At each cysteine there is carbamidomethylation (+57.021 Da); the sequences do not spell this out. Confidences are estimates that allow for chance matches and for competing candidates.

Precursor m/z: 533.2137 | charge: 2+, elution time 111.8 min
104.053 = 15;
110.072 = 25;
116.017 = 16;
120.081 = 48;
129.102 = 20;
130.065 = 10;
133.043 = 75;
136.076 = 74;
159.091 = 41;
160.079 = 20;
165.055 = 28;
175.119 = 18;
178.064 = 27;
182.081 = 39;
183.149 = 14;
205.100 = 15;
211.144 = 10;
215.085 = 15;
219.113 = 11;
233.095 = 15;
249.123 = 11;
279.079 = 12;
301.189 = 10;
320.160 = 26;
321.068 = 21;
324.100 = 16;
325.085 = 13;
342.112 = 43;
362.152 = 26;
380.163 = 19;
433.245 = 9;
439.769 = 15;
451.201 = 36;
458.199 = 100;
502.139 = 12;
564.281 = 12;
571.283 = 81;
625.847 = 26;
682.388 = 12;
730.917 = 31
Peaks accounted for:
| m/z | ion |
|---|---|
| 182.081 | y1 |
| 342.112 | y2 |
| 502.139 | y3 |
| 233.095 | b2 |
| 380.163 | b3 |
| 451.201 | b4 |
| 564.281 | b5 |
| 324.100 | y2-H2O |
| 215.085 | b2-H2O |
| 362.152 | b3-H2O |
| 205.100 | a2 |
| 320.160 | internal-TFA |
| 433.245 | internal-TFAL |
| 104.053 | imm(M) |
| 120.081 | imm(F) |
| 133.043 | imm(C(cam)) |
| 136.076 | imm(Y) |
Proposed sequence: MTFALCCY (0.99)
PTMs: only the fixed ones | Formula: C46H68N10O13S3 | Error: -0.1 ppm | Explained intensity: 46% | Bond coverage: 6 of 7 | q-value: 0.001 | From protein: Mitochondrial pyruvate carrier 1 (Mpc1, P63030) | Position in protein: 55-62 | Protein's organism: Mus musculus | Neutral mass: 1064.413 Da | Specificity: one end was not made by the enzyme | Order not fixed by the main ion series: M1-T2

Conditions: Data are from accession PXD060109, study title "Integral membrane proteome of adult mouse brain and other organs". The sample analysed here came from Mus musculus. Conditions of this sample: genotype: wild type; material: heart; extract: integral membrane fraction (carbonate-extracted); time: adult. Proteins were proteolysed with trypsin.